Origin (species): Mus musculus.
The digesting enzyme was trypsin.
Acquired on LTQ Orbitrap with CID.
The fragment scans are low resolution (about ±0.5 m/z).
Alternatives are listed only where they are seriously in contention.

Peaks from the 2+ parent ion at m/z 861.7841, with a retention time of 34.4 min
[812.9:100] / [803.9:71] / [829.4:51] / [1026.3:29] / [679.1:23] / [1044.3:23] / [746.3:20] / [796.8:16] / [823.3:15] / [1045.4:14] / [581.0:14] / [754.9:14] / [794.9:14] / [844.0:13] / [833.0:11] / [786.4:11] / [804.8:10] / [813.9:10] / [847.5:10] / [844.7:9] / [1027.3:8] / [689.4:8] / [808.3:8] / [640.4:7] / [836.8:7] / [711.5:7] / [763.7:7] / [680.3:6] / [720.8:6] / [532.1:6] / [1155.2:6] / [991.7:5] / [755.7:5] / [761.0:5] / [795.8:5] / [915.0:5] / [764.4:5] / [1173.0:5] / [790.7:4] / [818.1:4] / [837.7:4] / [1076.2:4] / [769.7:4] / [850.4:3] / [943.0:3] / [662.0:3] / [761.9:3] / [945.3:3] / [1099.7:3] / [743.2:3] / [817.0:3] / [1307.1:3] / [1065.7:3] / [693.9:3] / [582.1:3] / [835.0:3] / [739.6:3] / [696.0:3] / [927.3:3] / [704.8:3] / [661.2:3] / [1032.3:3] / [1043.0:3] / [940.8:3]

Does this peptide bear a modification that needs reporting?
Yes, list phosphorylation on S11 and phosphorylation on S14.

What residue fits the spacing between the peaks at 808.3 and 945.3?
The spacing of 137.0 matches histidine (H), whose residue mass is 137.1.

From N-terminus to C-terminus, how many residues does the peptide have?
14 amino acid residues.

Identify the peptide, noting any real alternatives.
ESEGFEEHVPS(ph)DNS(ph)
P(correct): 0.99
Also possible: n/a

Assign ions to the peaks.
b5-H2O: 532.1
y5-H3PO4: 581.0
y5 or b6: 679.1
b7: 808.3
precursor-H3PO4++: 812.9
y7: 915.0
b8-H2O: 927.3
b8: 945.3
b9-H2O or y8-H2O: 1026.3
b9 or y8: 1044.3
y9-H2O: 1155.2

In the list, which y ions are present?
y7.